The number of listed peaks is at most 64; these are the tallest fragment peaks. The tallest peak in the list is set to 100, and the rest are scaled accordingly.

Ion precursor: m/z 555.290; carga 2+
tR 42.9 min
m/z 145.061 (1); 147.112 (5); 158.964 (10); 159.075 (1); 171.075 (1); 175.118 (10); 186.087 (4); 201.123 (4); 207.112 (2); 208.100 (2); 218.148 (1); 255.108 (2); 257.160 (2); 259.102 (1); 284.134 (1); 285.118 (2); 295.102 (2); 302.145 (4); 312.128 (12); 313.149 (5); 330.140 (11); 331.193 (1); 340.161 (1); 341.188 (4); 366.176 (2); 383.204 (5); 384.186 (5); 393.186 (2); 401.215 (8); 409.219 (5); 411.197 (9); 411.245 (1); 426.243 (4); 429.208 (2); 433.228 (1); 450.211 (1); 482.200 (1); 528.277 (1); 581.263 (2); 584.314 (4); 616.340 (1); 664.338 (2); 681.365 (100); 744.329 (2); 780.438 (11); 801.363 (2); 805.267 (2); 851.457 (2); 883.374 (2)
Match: GSGGAVPSAPGPR 99%
PTMs: none
Theoretical neutral mass: 1108.5625 Da
Bonds covered: 7 of 12
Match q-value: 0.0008
From protein: Nuclear transcription factor, X-box binding-like 1 (Nfxl1, F1LNF3)
Observed mass: 1108.565 Da
Order not fixed by the main ion series: G1-S2, S8-A9, P10-P12
Matched peaks: 175.118 y1; 426.243 y4; 584.314 y6; 681.365 y7; 341.188 y7 2+; 780.438 y8; 145.061 b2; 259.102 b4; 330.140 b5; 429.208 b6; 409.219 y4-NH3; 664.338 y7-NH3; 312.128 b5-H2O; 411.197 b6-H2O; 302.145 a5; 401.215 a6; 159.075 internal SA; 186.087 internal GGA; 313.149 internal SAPG

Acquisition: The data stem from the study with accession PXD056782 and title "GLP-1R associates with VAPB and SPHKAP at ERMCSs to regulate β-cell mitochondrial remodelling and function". The biological source of the sample is Rattus norvegicus. Sample details: material: beta cell line (insulinoma cells); extract: anti-FLAG co-immunoprecipitate, on-bead tryptic digest. Digest: trypsin. Instrument: Q Exactive; fragmentation: HCD.